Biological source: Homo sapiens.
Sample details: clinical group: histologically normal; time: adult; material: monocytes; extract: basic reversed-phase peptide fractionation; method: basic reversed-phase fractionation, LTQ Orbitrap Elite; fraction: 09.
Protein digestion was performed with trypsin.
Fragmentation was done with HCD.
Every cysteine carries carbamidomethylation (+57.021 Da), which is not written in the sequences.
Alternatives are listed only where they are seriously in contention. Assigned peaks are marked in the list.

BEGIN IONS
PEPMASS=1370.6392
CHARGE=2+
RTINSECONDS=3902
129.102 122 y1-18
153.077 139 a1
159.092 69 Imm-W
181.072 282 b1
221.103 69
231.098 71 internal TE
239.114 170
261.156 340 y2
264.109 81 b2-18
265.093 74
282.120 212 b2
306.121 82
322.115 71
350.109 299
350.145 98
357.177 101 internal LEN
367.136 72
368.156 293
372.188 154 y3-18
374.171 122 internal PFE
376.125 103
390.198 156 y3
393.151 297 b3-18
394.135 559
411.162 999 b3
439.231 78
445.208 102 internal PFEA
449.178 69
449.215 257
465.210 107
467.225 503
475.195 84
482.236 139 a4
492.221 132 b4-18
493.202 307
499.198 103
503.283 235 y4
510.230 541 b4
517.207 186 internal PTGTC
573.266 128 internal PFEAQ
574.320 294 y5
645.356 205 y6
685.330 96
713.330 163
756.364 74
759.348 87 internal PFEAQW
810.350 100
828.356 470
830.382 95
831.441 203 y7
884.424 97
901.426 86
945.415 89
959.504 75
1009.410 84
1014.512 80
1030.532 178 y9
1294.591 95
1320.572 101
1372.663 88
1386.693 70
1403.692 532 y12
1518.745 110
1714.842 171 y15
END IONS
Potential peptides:
1. (carb)-HTEVPTGTCPVDPFEAQWAALENK (confidence 99%)
Formula: C120H178N32O40S
Theoretical neutral mass: 2739.2599 Da
Mass error: +1.4 ppm
Intensity explained: 54%
Source protein: Protein numb homolog (NUMB, P49757)
Protein positions: 603-626
Neutral mass: 2739.264 Da
Stretches of unproven order: P5-C9, P10-D12, P13-E15, A16-Q17, N23-K24